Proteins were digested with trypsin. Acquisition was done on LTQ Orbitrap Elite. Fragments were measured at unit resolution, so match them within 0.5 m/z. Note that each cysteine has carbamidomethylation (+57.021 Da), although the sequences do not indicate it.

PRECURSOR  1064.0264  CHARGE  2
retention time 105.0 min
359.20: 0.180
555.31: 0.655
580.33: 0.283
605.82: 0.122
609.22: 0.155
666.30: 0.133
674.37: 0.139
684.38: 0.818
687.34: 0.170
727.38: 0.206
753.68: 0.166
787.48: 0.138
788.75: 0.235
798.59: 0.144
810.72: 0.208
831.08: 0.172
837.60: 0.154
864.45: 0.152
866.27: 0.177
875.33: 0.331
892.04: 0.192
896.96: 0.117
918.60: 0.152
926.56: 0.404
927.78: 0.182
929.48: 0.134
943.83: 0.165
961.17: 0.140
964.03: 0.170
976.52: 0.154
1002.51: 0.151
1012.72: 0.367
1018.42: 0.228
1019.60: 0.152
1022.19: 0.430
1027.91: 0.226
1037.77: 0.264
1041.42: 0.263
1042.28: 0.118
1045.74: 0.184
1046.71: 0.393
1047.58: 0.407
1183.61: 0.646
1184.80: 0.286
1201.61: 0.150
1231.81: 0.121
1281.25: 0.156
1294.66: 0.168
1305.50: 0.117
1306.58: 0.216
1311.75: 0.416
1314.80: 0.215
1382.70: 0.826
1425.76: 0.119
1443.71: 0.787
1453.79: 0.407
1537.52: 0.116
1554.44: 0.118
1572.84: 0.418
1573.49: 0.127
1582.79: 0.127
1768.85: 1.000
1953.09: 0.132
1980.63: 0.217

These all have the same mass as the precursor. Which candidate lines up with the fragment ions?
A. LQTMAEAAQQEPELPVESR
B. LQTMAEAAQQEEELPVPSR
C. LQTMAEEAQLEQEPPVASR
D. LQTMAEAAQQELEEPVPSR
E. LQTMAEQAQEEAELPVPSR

The peptide is LQTMAEAAQQELEEPVPSR (D). Ion types: b and y; matched: 11 for A, 15 for B, 8 for C, 18 for D and 10 for E.

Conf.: almost certain
Peak annotations:
mz,ion
1768.85,b16
1382.70,y12
684.38,y6
1443.71,b13
555.31,y5
1183.61,y10
1572.84,b14
1311.75,y11
1453.79,y13
926.56,y8
1184.80,y10+i
1314.80,b12
727.38,b7-H2O
359.20,y3
1294.66,y11-NH3
1201.61,b11
674.37,b6
666.30,y6-H2O
1953.09,b18
1582.79,y14
1425.76,b13-H2O